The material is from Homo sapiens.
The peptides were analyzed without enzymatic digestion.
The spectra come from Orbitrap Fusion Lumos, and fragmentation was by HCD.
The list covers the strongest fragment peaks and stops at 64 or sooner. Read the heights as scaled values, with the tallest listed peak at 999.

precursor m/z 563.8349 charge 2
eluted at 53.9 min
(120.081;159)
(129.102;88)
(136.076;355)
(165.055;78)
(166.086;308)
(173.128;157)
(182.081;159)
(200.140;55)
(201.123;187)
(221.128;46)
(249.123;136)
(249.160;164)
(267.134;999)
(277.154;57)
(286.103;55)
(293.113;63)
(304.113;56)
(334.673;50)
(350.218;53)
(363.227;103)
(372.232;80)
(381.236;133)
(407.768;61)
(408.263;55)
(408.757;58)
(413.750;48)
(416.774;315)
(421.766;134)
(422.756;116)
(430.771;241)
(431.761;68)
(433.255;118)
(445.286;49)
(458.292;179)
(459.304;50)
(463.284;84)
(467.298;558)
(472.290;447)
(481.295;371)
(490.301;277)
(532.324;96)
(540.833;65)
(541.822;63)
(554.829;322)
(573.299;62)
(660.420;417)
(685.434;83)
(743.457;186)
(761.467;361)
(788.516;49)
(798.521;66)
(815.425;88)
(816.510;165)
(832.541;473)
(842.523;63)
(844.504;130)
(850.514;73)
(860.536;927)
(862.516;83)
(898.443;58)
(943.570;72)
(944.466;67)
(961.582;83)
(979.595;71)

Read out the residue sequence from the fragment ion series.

The precursor m/z of 563.8349 at charge 2+ translates to a neutral mass of 1125.655 Da.

Series: y; read from: C-terminus; start: water plus a proton (19.018):
y1 166.086: +147.068 = F
y2 267.134: +101.048 = T
y ion 850.514: +583.380 = a gap, not read here
From the final y ion to the full peptide (MH+): 276.15 = a gap consistent with L/I + Y

b series | from N-terminus | start H+ (1.007):
b2 277.154: +276.147 = a gap consistent with L/I + Y
b3 433.255: +156.101 = R
b4 532.324: +99.069 = V
b5 660.420: +128.096 = K
b6 761.467: +101.047 = T
b7 860.536: +99.069 = V
b8 961.582: +101.046 = T
Subtracting water and the last b ion from MH+: 147.07 = F

Partial sequence: {276.147}RVKTVTF.

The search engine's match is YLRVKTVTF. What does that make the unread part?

The gap of 276.147 is YL, calculated 276.147.
The whole peptide comes to 1125.655 Da, against 1125.655 measured.

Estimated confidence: 0.99
Peak assignments: {"120.081": "immonium F", "136.076": "immonium Y", "166.086": "y1", "173.128": "TV-CO internal", "201.123": "TV internal", "249.123": "y2-H2O", "249.160": "a2", "267.134": "y2", "277.154": "b2", "372.232": "b6-H2O(2+)", "381.236": "b6(2+)", "421.766": "b7-H2O(2+)", "430.771": "b7(2+)", "433.255": "b3", "472.290": "b8-H2O(2+)", "481.295": "b8(2+)", "532.324": "b4", "554.829": "p-H2O(2+)", "660.420": "b5", "743.457": "b6-H2O", "761.467": "b6", "832.541": "a7", "842.523": "b7-H2O", "850.514": "y7", "860.536": "b7", "943.570": "b8-H2O", "961.582": "b8"}